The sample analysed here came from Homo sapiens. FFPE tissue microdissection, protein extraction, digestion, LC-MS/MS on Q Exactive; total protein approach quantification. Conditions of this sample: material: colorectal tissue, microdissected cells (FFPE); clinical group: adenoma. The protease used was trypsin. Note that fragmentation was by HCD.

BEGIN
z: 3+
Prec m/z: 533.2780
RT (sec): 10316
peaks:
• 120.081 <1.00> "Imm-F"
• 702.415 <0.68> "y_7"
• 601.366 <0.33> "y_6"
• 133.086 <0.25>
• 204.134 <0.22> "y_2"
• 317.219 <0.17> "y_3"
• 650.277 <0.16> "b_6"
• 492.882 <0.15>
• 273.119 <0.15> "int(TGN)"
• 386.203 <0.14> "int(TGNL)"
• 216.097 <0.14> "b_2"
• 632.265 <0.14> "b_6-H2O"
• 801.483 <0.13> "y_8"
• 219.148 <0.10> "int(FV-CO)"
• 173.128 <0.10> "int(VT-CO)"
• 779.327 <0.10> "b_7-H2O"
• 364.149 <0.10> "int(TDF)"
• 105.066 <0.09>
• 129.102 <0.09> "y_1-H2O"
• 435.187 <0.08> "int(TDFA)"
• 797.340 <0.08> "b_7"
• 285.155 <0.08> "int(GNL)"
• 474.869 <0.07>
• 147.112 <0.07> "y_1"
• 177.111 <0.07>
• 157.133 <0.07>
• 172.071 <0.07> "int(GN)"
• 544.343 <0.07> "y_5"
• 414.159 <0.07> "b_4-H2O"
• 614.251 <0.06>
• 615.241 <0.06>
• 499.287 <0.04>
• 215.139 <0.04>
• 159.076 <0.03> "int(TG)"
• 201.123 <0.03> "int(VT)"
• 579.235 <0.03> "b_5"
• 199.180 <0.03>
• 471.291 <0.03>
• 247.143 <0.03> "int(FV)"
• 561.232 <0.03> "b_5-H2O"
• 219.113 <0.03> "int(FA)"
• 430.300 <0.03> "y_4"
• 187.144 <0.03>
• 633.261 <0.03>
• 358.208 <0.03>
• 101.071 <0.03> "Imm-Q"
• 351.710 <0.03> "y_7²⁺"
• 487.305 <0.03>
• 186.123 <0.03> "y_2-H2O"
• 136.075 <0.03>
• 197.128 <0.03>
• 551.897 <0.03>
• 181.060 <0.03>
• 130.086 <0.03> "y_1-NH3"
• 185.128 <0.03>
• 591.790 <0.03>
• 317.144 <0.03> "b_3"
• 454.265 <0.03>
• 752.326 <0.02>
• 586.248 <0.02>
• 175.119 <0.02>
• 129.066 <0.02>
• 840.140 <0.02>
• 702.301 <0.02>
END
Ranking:
1. SQTDFAFVTGNLIGK [0.99]
Chemical formula: C72H112N18O23 | Precursor mass error: -1.6 ppm | Intensity explained: 76% | Cleavages seen: 12 of 14 | From protein: Platelet-activating factor acetylhydrolase 2, cytoplasmic (PAFAH2, Q99487) | Location: 316-330 | Protein's organism: Homo sapiens | Order taken from the database: S1-Q2, D4-F5